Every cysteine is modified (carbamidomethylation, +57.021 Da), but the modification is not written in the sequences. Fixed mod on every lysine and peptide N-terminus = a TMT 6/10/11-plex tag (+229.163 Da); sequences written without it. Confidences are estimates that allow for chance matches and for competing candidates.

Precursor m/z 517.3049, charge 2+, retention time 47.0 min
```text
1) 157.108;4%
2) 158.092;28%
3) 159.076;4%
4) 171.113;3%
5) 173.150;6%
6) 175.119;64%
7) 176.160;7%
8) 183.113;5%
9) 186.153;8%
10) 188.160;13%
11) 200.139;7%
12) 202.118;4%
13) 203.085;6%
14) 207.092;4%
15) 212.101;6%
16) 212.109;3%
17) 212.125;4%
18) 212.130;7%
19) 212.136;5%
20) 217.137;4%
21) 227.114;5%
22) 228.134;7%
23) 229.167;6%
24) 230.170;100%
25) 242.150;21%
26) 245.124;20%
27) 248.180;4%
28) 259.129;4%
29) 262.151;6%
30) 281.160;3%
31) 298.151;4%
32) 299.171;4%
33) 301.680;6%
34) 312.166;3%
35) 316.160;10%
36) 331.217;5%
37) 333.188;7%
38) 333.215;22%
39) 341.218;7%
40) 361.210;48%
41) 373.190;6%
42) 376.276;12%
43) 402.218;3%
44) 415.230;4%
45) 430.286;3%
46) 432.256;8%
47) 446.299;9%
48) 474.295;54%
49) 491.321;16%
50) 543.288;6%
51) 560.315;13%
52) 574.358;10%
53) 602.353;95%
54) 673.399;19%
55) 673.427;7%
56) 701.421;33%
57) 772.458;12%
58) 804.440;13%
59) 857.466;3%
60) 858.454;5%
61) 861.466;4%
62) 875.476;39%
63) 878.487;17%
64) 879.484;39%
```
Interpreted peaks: 157.11 = y1-H2O; 158.09 = y1-NH3; 159.08 = int(AS); 171.11 = int(VA); 175.12 = y1; 200.14 = int(QV-CO); 228.13 = int(QV); 230.17 = intact tag; 242.15 = int(IQ); 245.12 = y2-NH3; 262.15 = y2; 299.17 = int(QVA); 316.16 = y3-NH3; 333.19 = y3; 333.22 = a1; 341.22 = int(IQV); 361.21 = b1; 415.23 = y4-NH3; 432.26 = y4; 446.30 = a2; 474.30 = b2; 543.29 = y5-NH3; 560.32 = y5; 574.36 = a3; 602.35 = b3; 673.40 = y6; 673.43 = a4; 701.42 = b4; 772.46 = b5
Plausible peptides:
* MIQVASR (confidence 85%)
* MLQVASR (confidence 10%)
Error: -0.0 ppm | Matched intensity: 69% | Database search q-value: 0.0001 | Neutral mass: 1032.595 Da | Order not shown by the fragments: none

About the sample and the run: Organism of origin: Mus musculus. Sample conditions: material: liver. Digest: trypsin. Instrument for these spectra: Q Exactive HF.